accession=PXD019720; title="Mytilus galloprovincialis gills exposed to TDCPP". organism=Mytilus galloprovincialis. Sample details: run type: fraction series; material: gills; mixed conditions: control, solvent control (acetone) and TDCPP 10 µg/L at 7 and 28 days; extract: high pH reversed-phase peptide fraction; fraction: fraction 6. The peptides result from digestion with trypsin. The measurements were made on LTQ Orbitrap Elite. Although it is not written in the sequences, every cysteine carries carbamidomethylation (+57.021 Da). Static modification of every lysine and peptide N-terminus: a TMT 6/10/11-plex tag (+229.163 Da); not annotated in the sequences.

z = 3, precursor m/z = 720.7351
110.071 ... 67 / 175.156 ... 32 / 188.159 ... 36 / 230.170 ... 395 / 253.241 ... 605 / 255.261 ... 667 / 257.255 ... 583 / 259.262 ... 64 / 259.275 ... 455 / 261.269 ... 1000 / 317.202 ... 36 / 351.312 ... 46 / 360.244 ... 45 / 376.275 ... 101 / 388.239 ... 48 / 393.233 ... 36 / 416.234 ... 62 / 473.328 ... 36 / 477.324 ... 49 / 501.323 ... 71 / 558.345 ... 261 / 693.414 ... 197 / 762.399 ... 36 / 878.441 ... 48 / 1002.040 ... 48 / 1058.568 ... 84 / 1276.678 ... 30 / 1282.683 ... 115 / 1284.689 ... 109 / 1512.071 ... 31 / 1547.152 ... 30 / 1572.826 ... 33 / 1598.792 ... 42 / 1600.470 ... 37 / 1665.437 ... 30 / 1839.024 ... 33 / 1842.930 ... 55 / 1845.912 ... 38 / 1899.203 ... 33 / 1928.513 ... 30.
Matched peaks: 376.275 is y1 +K, 477.324 is y2 +T, 1058.568 is y7, 416.234 is b2 +AD, 1842.930 is y12-NH3, 388.239 is a2, 230.170 is intact tag
Proposed peptide: ADSNQKGEFTFTK
Reliability: very likely
Mods: only the fixed ones
Calculated monoisotopic mass: 2159.1831 Da
Precursor mass error: +0.2 ppm
Intensity explained: 14%
Cleavages seen: 4 of 12
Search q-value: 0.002
Measured neutral mass: 2159.183 Da
Residues whose order the peaks leave open: A1-D2, S3-K6, G7-F11